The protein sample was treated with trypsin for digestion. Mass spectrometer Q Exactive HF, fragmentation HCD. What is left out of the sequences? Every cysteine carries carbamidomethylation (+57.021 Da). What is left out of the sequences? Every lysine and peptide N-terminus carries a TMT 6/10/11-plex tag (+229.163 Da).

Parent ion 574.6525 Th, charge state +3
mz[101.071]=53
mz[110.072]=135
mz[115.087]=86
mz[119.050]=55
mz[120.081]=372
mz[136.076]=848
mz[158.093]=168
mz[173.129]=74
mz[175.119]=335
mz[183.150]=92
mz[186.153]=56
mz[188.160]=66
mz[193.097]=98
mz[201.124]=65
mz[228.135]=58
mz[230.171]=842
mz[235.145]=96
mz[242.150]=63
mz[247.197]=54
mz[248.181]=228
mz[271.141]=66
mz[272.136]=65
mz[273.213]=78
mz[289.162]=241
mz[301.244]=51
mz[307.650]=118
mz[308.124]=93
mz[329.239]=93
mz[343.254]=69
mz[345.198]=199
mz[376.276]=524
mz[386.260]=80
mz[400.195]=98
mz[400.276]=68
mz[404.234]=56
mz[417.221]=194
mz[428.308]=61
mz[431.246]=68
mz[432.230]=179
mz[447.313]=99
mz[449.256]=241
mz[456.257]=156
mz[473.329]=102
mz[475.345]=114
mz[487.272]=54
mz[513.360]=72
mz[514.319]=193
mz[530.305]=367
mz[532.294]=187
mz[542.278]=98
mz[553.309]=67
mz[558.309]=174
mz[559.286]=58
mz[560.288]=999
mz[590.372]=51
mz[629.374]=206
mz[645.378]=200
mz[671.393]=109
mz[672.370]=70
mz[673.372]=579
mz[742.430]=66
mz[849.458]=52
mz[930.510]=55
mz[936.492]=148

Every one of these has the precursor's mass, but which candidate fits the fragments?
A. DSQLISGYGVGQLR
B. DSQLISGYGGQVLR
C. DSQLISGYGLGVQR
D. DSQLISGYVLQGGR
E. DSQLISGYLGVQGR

Answer: D

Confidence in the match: 99%
What each peak is: b3 (560.29) | imm. Y (136.08) | cleaved tag (230.17) | b4 (673.37) | y5 (530.31) | y1 (175.12) | y3 (289.16) | y6 (629.37) | a4 (645.38) | b1 (345.20) | y4 (417.22) | a3 (532.29) | b2 (432.23) | y1-NH3 (158.09) | y9 (936.49) | b3-H2O (542.28) | y4-NH3 (400.20) | SGY internal (308.12) | IS-CO internal (173.13) | IS internal (201.12) | y3-NH3 (272.14) | QL internal (242.15) | a2 (404.23) | b7 (930.51) | imm. Q (101.07) | y8 (849.46)